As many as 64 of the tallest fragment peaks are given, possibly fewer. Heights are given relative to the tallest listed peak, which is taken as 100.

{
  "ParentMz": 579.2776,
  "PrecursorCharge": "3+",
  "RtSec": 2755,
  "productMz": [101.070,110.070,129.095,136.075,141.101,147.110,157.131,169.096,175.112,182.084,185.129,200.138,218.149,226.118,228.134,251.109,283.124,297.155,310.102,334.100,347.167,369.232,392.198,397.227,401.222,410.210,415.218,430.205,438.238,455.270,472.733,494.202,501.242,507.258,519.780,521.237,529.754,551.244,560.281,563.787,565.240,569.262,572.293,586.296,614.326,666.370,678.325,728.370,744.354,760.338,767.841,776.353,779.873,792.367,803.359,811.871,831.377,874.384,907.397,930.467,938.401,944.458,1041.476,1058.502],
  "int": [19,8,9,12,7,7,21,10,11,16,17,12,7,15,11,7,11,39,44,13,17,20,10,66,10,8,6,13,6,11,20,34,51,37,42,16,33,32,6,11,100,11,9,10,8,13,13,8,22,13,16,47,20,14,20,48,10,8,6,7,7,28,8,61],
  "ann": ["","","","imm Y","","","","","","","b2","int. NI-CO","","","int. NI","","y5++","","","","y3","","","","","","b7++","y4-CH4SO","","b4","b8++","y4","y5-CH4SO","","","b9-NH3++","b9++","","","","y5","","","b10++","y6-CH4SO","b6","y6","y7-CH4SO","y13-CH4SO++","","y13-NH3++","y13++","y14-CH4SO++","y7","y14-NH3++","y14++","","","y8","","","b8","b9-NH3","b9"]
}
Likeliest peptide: LANRPNYDNIAM(+15.99)GDR (99%)
Molecular formula: C71H114N24O25S
Neutral mass: 1734.811 Da

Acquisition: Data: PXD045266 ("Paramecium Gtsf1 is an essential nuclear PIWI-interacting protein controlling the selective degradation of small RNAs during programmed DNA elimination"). Species: Paramecium triaurelia. Sample conditions: strain: 51; material: whole cells; time: about 1.5 h before onset of autogamy; extract: anti-FLAG immunoprecipitation. Proteins were digested with trypsin. Recorded on LTQ Orbitrap Elite.